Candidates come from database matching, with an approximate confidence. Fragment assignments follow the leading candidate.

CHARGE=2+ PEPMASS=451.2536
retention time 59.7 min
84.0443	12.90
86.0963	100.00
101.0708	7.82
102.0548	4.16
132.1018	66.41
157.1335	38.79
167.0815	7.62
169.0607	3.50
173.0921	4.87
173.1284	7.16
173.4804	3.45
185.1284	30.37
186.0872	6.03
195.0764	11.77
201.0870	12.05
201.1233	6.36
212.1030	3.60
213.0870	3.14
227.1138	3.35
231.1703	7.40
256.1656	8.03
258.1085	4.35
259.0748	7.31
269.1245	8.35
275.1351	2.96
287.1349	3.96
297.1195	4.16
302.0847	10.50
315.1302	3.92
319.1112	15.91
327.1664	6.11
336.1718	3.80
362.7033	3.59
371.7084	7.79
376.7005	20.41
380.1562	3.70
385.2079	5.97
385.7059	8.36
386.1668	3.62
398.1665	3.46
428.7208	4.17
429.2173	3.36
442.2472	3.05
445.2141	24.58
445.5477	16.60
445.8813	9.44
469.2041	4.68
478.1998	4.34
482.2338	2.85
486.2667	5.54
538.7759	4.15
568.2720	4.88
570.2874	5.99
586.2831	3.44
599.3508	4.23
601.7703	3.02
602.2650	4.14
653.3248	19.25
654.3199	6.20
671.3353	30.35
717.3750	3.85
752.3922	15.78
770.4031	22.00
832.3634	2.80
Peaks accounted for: 132.1018 y_1, 231.1703 y_2, 717.3750 y_7, 185.1284 b_2, 256.1656 b_3, 385.2079 b_4, 570.2874 b_6, 671.3353 b_7, 770.4031 b_8, 653.3248 b_7-H2O, 752.3922 b_8-H2O, 157.1335 a_2, 442.2472 parent-H2O++, 173.0921 internal AE-CO, 173.1284 internal TV-CO, 186.0872 internal GQ, 201.0870 internal AE, 201.1233 internal TV, 258.1085 internal AEG, 269.1245 internal GQT-H2O, 287.1349 internal GQT, 297.1195 internal EGQ-H2O, 315.1302 internal EGQ, 386.1668 internal AEGQ, 84.0443 imm. E-H2O, 86.0963 imm. L/I, 101.0708 imm. Q, 102.0548 imm. E
Proposed peptide: ALAEGQTVL (very strong, 99%)
Mods: none
Molecular formula: C39H68N10O14
Precursor error: +1.1 ppm
Neutral mass: 900.493 Da
Residues whose order the peaks leave open: A1-L2, G5-Q6

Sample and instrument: The sample was taken from Homo sapiens. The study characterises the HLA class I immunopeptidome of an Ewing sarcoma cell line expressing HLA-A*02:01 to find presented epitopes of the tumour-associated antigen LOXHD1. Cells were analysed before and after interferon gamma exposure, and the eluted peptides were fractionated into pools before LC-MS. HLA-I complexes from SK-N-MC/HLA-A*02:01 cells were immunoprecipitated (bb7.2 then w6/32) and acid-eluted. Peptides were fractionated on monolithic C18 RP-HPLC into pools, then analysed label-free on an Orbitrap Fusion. Experimental condition: run type: fraction series; strain: SK-N-MC expressing HLA-A*02:01; material: cells; health: Ewing sarcoma; treatment: interferon gamma; dose: 100 IU/mL; time: 24 h; extract: HLA class I peptides (bb7.2 immunoprecipitation); fraction: 6. Which protease was used? None; the peptides were measured undigested. Precursors were fragmented using HCD; instrument: Orbitrap Fusion.